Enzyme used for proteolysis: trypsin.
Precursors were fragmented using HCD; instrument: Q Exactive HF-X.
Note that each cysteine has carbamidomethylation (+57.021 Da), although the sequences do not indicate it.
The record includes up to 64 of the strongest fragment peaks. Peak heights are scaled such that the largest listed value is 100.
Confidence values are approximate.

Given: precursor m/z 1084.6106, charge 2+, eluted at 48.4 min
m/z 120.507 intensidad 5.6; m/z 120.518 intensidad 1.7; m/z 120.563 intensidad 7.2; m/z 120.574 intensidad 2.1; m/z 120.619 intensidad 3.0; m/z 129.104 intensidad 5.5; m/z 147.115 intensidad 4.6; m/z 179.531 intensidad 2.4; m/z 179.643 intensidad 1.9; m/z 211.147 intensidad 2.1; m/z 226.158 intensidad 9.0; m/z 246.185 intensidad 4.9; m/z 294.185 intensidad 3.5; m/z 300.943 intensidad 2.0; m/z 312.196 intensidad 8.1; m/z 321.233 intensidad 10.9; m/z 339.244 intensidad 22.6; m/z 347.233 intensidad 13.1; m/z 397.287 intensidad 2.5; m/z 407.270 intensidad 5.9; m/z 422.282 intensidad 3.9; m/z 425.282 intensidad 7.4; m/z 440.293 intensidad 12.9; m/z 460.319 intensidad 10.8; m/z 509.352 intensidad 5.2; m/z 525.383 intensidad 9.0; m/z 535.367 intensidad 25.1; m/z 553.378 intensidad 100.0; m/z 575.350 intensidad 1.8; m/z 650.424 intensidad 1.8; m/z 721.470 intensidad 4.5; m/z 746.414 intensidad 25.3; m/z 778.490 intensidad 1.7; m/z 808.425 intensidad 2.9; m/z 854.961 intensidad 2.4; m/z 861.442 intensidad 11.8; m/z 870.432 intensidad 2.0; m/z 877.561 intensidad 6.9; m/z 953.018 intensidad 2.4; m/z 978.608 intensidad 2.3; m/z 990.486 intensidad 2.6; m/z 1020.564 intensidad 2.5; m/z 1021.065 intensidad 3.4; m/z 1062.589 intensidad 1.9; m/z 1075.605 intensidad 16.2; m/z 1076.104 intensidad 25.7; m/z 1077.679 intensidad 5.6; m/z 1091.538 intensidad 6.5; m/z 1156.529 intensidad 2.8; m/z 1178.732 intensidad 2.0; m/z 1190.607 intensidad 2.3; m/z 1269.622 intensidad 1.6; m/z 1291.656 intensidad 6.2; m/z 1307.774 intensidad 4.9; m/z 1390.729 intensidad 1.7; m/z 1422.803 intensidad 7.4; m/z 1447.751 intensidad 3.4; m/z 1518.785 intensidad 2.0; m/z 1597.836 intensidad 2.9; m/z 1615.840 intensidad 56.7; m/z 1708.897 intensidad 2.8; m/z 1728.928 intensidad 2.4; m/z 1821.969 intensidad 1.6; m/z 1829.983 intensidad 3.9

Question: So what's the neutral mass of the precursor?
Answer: 2167.207 Da = 2 × (m/z − 1.00728).

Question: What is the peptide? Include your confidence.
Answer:
  KPITIPAGVTVTEN(deam)GNDITVK (prob. 0.99)

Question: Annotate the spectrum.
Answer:
  147.12 y1
  246.19 y2
  347.23 y3
  460.32 y4
  575.35 y5
  746.41 y7
  861.44 y8
  990.49 y9
  1091.54 y10
  1190.61 y11
  1291.66 y12
  1390.73 y13
  1447.75 y14
  1518.79 y15
  1615.84 y16
  808.43 y16++
  1728.93 y17
  1829.98 y18
  1020.56 y20++
  226.16 b2
  339.24 b3
  440.29 b4
  553.38 b5
  721.47 b7
  778.49 b8
  877.56 b9
  978.61 b10
  1077.68 b11
  1178.73 b12
  1307.77 b13
  1422.80 b14
  1708.90 b17
  854.96 b17++
  1821.97 b18
  129.10 y1-H2O
  1597.84 y16-H2O
  321.23 b3-H2O
  422.28 b4-H2O
  535.37 b5-H2O
  953.02 b19-H2O++
  525.38 a5
  1075.61 precursor-H2O++
  1076.10 precursor-NH3++
  211.15 internal PI
  294.19 internal PIT-H2O
  312.20 internal PIT
  425.28 internal PITI
  1021.07 y20++ 13C

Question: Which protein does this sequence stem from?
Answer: Large ribosomal subunit protein uL6 (rplF, A0A2R7ZUG4, Carnobacterium divergens), residues 7 to 27.

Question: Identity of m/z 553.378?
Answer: The signal at m/z 553.378 is annotated b5: the first 5 residues (KPITI), charge 1+.